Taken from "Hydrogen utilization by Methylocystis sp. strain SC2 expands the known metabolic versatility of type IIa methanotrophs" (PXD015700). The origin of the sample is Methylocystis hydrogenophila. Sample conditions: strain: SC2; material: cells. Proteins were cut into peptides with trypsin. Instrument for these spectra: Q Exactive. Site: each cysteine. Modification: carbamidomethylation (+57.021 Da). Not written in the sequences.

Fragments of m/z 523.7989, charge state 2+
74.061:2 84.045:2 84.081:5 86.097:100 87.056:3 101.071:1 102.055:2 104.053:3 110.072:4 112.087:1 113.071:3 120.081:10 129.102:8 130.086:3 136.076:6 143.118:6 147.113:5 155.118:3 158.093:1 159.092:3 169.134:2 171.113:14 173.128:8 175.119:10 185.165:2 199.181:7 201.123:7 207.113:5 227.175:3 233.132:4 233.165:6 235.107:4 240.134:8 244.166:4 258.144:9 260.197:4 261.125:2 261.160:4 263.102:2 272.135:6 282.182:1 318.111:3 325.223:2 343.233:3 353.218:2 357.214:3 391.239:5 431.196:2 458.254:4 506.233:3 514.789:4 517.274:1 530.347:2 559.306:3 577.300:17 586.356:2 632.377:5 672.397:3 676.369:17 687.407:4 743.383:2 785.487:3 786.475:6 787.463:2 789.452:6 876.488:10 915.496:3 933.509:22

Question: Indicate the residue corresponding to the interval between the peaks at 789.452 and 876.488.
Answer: That is a gap of 87.036, so it matches serine (S) (residue mass 87.032).

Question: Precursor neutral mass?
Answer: Neutral mass: 1045.583 Da; formula: (m/z − 1.00728) × 2.

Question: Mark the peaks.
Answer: y1 +K (147.113) | y2 +L (260.197) | y3 +M (391.239) | y5 +GE (577.300) | y6 +V (676.369) | y7 +L (789.452) | y8 +S (876.488) | y9 +G (933.509) | b2 +IG (171.113) | b3 +S (258.144) | y1-H2O (129.102) | y1-NH3 (130.086) | y9-H2O (915.496) | y9-H2O^2+ (458.254) | b3-H2O (240.134) | b4-H2O (353.218) | a2 (143.118) | parent-H2O^2+ (514.789) | internal SL-CO (173.128) | internal SL (201.123) | internal GEM (318.111) | internal GSLV (357.214) | internal GEML (431.196) | imm E-H2O (84.045) | imm K-NH3 (84.081) | imm L/I (86.097) | imm E (102.055) | imm M (104.053)

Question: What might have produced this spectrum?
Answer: IGSLVGEMLK, 99%

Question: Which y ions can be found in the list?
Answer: y1, y2, y3, y5, y6, y7, y8 and y9.

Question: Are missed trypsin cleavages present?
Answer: No missed cleavages.

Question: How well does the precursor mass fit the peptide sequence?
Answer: With a calculated m/z of 523.7994, the error comes to -0.9 ppm.